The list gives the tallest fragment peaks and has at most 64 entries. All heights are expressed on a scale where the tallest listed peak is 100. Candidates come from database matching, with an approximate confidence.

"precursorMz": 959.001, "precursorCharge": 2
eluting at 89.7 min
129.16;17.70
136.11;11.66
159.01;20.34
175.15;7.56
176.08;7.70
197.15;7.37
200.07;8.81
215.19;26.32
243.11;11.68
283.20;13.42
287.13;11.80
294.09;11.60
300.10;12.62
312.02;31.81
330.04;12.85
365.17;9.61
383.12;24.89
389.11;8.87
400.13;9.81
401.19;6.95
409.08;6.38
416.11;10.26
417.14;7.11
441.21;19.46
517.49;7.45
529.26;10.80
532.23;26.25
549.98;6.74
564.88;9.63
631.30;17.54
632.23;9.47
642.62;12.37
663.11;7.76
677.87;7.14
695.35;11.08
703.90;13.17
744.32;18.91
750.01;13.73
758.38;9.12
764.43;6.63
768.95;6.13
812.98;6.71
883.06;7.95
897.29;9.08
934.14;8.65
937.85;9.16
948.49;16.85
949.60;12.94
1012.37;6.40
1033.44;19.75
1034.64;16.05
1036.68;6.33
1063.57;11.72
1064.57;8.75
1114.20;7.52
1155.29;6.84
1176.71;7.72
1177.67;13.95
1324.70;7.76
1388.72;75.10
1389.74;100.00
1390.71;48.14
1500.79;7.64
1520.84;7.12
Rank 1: ELSAQPDIDGFLVGGASLK
Probability: 99%
PTMs: none | Monoisotopic mass: 1915.9891 Da | Cleavages seen: 9 of 18 | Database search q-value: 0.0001 | Protein match: Triosephosphate isomerase (tpi1.L, A0A1L8FIG2) | Residues: 219-237 | Organism: Xenopus laevis | Residues whose order the peaks leave open: E1-L2, A4-Q5, P6-D7, G10-F11, G14-K19
Assigned peaks:
532.23 y6
631.30 y7
744.32 y8
948.49 y10
1063.57 y11
1176.71 y12
1388.72 y14
695.35 y14^2+
243.11 b2
330.04 b3
529.26 b5
400.13 y4-18
750.01 y15-18^2+
312.02 b3-18
383.12 b4-18
215.19 a2
632.23 y7 13C
949.60 y10 13C
1064.57 y11 13C

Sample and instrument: Sampled organism(s): Xenopus laevis. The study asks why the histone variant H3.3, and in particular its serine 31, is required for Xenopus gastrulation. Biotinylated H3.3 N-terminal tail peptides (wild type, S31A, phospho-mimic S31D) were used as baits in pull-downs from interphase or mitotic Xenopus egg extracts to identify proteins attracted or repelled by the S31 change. The sample: material: egg extract; extract: biotinylated H3.3 N-terminal tail peptide pull-down, streptavidin beads. Proteolysis was carried out with trypsin. Instrument: Orbitrap Fusion (fragmentation by HCD). Fragment masses are of low resolution, good to about 0.5 m/z.